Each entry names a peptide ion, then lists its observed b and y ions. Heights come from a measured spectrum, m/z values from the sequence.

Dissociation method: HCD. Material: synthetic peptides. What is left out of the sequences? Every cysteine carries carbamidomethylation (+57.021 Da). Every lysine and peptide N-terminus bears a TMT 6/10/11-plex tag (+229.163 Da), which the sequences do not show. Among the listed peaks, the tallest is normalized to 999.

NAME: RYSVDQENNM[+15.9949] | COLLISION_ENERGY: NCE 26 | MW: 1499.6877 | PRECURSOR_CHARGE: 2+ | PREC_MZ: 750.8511
1335.649 : 110 [b(9)]
1221.606 : 160 [b(8)]
1107.563 : 200 [b(7)]
978.521 : 90 [b(6)]
850.462 : 999 [b(5)]
735.435 : 110 [b(4)]
668.328 : 450 [b(9)^2]
651.240 : 280 [y(5)]
611.307 : 200 [b(8)^2]
554.285 : 190 [b(7)^2]
425.735 : 230 [b(5)^2]
394.139 : 70 [y(3)]
386.271 : 60 [b(1)]
280.096 : 130 [y(2)]
166.053 : 140 [y(1)]

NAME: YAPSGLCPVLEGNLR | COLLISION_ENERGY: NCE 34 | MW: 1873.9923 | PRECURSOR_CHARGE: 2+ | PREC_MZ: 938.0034
1482.773 : 61 [y(14)]
1411.736 : 246 [y(13)]
1314.683 : 31 [y(12)]
1227.651 : 31 [y(11)]
1174.613 : 46 [b(9)]
1170.630 : 31 [y(10)]
1057.546 : 92 [y(9)]
978.492 : 169 [b(7)]
897.515 : 215 [y(8)]
818.461 : 138 [b(6)]
800.462 : 15 [y(7)]
741.890 : 31 [y(14)^2]
706.372 : 46 [y(13)^2]
705.377 : 108 [b(5)]
701.394 : 61 [y(6)]
648.355 : 61 [b(4)]
588.310 : 61 [y(5)]
561.323 : 15 [b(3)]
464.271 : 922 [b(2)]
459.267 : 415 [y(4)]
393.234 : 999 [b(1)]
288.203 : 46 [y(2)]
175.119 : 169 [y(1)]

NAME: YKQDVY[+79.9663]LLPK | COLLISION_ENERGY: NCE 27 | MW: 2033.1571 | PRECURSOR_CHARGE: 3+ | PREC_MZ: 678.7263
1156.622 : 20 [y(7)]
1041.595 : 170 [y(6)]
942.526 : 50 [y(5)]
821.473 : 40 [y(9)^2]
781.425 : 659 [b(8)^2]
724.883 : 280 [b(7)^2]
699.497 : 60 [y(4)]
668.341 : 210 [b(6)^2]
586.413 : 100 [y(3)]
546.826 : 240 [b(5)^2]
497.292 : 999 [b(4)^2]
473.328 : 739 [y(2)]
439.779 : 100 [b(3)^2]
393.234 : 40 [b(1)]
376.276 : 100 [y(1)]
375.749 : 80 [b(2)^2]
237.168 : 20 [y(2)^2]

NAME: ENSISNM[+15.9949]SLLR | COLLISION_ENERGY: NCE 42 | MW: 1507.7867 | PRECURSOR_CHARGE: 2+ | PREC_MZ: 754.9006
874.447 : 210 [b(6)]
760.404 : 240 [b(5)]
673.372 : 400 [b(4)]
560.288 : 539 [b(3)]
488.319 : 220 [y(4)]
473.256 : 300 [b(2)]
401.287 : 260 [y(3)]
359.213 : 400 [b(1)]
288.203 : 100 [y(2)]
175.119 : 999 [y(1)]

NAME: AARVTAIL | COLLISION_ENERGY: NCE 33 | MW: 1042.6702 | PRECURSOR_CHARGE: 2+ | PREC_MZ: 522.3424
912.583 : 30 [b(7)]
799.499 : 70 [b(6)]
743.477 : 30 [y(7)]
728.462 : 10 [b(5)]
528.346 : 20 [b(3)]
516.339 : 10 [y(5)]
456.795 : 999 [b(7)^2]
400.253 : 380 [b(6)^2]
372.244 : 20 [b(2)]
364.734 : 100 [b(5)^2]
314.211 : 40 [b(4)^2]
301.207 : 40 [b(1)]
245.186 : 160 [y(2)]
132.102 : 100 [y(1)]

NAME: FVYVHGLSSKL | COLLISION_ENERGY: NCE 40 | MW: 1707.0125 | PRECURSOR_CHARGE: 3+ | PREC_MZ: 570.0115
970.588 : 50 [y(7)]
833.529 : 549 [y(6)]
776.508 : 180 [y(5)]
738.439 : 829 [b(4)]
663.424 : 559 [y(4)]
639.370 : 999 [b(3)]
576.392 : 180 [y(3)]
489.360 : 90 [y(2)]
485.798 : 60 [y(7)^2]
476.307 : 549 [b(2)]
466.763 : 290 [b(6)^2]
438.252 : 250 [b(5)^2]
377.239 : 210 [b(1)]

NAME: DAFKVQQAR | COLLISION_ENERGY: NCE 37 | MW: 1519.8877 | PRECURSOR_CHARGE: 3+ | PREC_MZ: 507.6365
673.895 : 418 [b(8)^2]
638.377 : 601 [b(7)^2]
601.342 : 204 [y(5)]
588.856 : 968 [y(8)^2]
574.347 : 734 [b(6)^2]
563.303 : 194 [b(3)]
553.338 : 173 [y(7)^2]
510.318 : 744 [b(5)^2]
502.273 : 184 [y(4)]
479.803 : 51 [y(6)^2]
460.784 : 999 [b(4)^2]
416.234 : 255 [b(2)]
374.215 : 92 [y(3)]
345.197 : 347 [b(1)]
246.156 : 92 [y(2)]
175.119 : 693 [y(1)]

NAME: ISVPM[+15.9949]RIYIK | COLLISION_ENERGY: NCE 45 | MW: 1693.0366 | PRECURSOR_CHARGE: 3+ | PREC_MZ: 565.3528
1042.628 : 10 [b(7)]
929.544 : 40 [b(6)]
765.507 : 230 [y(4)]
652.423 : 539 [y(3)]
626.407 : 30 [b(4)]
529.355 : 999 [b(3)]
489.360 : 440 [y(2)]
461.308 : 90 [y(5)^2]
430.286 : 869 [b(2)]
376.276 : 759 [y(1)]
343.254 : 400 [b(1)]

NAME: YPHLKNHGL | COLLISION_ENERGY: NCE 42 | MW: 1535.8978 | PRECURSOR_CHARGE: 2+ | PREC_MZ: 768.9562
1144.679 : 569 [y(8)]
1047.626 : 170 [y(7)]
910.567 : 270 [y(6)]
797.483 : 360 [y(5)]
740.429 : 120 [b(4)]
627.345 : 390 [b(3)]
606.369 : 100 [b(6)^2]
572.843 : 130 [y(8)^2]
549.347 : 70 [b(5)^2]
524.317 : 120 [y(7)^2]
490.286 : 100 [b(2)]
440.225 : 60 [y(4)]
393.234 : 999 [b(1)]
326.182 : 190 [y(3)]

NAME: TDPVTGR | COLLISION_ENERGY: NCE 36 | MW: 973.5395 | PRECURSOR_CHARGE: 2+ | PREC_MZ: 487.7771
743.414 : 20 [b(5)]
644.336 : 20 [y(6)]
642.366 : 90 [b(4)]
543.298 : 90 [b(3)]
529.309 : 999 [y(5)]
446.245 : 709 [b(2)]
333.188 : 20 [y(3)]
331.218 : 50 [b(1)]
232.140 : 10 [y(2)]
175.119 : 210 [y(1)]

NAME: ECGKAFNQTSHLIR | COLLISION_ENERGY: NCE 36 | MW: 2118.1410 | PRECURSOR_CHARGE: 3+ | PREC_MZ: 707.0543
1186.633 : 150 [y(10)]
1115.596 : 140 [y(9)]
973.022 : 440 [b(13)^2]
968.527 : 220 [y(8)]
916.480 : 120 [b(12)^2]
880.975 : 290 [y(13)^2]
859.938 : 350 [b(11)^2]
854.484 : 150 [y(7)]
800.960 : 120 [y(12)^2]
791.408 : 539 [b(10)^2]
772.449 : 50 [y(11)^2]
747.892 : 220 [b(9)^2]
726.426 : 150 [y(6)]
697.369 : 240 [b(8)^2]
633.339 : 200 [b(7)^2]
625.378 : 160 [y(5)]
576.318 : 170 [b(6)^2]
558.301 : 100 [y(9)^2]
538.346 : 70 [y(4)]
519.243 : 90 [b(2)]
502.784 : 220 [b(5)^2]
467.265 : 170 [b(4)^2]
401.287 : 100 [y(3)]
359.213 : 210 [b(1)]
288.203 : 90 [y(2)]
175.119 : 999 [y(1)]

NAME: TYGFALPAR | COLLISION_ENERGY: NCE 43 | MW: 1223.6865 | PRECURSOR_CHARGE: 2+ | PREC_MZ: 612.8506
894.483 : 120 [y(8)]
882.492 : 130 [b(6)]
769.408 : 559 [b(5)]
731.420 : 120 [y(7)]
698.371 : 639 [b(4)]
674.398 : 30 [y(6)]
551.303 : 370 [b(3)]
527.330 : 80 [y(5)]
494.281 : 110 [b(2)]
456.293 : 100 [y(4)]
343.209 : 410 [y(3)]
331.218 : 380 [b(1)]
246.156 : 40 [y(2)]
175.119 : 999 [y(1)]

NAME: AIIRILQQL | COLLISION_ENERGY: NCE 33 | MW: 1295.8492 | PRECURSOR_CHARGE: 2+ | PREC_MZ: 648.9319
1037.703 : 150 [b(7)]
996.656 : 250 [y(8)]
883.572 : 150 [y(7)]
796.561 : 50 [b(5)]
770.488 : 80 [y(6)]
583.385 : 999 [b(8)^2]
527.375 : 130 [b(3)]
519.355 : 400 [b(7)^2]
455.326 : 180 [b(6)^2]
414.291 : 220 [b(2)]
398.784 : 70 [b(5)^2]
388.219 : 70 [y(3)]
342.242 : 150 [b(4)^2]
301.207 : 320 [b(1)]
260.160 : 210 [y(2)]
132.102 : 30 [y(1)]